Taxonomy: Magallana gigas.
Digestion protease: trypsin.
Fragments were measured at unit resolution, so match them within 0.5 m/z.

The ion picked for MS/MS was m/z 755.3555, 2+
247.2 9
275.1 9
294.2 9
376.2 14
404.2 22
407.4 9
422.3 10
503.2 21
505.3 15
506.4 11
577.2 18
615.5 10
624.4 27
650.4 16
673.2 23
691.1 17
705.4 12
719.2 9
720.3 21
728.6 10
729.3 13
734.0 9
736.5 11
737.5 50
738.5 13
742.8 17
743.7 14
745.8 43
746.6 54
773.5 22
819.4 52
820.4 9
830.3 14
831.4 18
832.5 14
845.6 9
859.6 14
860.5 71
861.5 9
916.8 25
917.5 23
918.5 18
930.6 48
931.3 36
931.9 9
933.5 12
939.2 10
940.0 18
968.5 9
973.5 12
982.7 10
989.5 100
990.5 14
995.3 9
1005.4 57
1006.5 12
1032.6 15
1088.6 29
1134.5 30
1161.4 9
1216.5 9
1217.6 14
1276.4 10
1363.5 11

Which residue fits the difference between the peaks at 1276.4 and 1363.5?
The residue matching the gap of 87.1 is serine (S), residue mass 87.0.

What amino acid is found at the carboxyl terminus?
K = lysine.

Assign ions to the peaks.
1005.4: y9, 746.6: precursor-H2O++, 819.4: y7, 1134.5: y10, 624.4: y11++, 673.2: b6-H2O, 503.2: y9++, 577.2: y5, 691.1: b6, 505.3: b4, 376.2: b3, 1006.5: y9 isotope, 705.4: y6, 933.5: b8, 1363.5: b12, 1276.4: b11, 820.4: y7 isotope, 1161.4: b10

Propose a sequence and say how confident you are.
DFLESVNQDLDSK
ID confidence: confident
Alternatives: none in contention

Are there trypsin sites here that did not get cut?
None present.

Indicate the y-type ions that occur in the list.
y5, y6, y7, y9, y10 and y11.